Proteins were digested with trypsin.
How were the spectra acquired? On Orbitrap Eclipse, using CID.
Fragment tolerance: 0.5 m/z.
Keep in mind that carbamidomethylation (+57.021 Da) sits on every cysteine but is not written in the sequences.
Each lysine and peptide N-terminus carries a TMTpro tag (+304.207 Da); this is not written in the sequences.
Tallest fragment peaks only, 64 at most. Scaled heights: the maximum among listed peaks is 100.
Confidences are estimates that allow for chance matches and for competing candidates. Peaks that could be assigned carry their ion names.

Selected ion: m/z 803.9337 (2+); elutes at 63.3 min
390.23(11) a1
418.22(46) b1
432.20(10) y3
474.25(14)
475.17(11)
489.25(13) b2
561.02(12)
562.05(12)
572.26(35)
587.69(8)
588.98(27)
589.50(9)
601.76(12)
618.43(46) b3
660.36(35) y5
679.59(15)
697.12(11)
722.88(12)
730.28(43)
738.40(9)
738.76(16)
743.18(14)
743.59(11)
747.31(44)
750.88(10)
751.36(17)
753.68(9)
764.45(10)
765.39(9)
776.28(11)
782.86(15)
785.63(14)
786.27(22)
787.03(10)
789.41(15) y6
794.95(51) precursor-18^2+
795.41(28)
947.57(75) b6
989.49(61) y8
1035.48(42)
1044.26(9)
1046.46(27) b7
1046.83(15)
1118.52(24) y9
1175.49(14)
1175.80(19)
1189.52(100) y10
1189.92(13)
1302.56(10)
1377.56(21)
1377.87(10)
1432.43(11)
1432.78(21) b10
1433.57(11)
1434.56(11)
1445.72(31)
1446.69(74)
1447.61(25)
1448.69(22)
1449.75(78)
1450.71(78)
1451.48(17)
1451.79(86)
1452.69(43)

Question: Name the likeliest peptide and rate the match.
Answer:
  LAESLEVEQER | high, 99%

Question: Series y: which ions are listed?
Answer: y3, y5, y6, y8, y9 and y10.

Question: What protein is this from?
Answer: Putative phosphotransferase (KY5_5845c, A0A291QHE1), residues 254 to 264.

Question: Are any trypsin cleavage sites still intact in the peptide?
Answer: No missed sites.

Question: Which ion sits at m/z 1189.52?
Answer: m/z 1189.52 is y10: the last 10 residues (AESLEVEQER), charge 1+.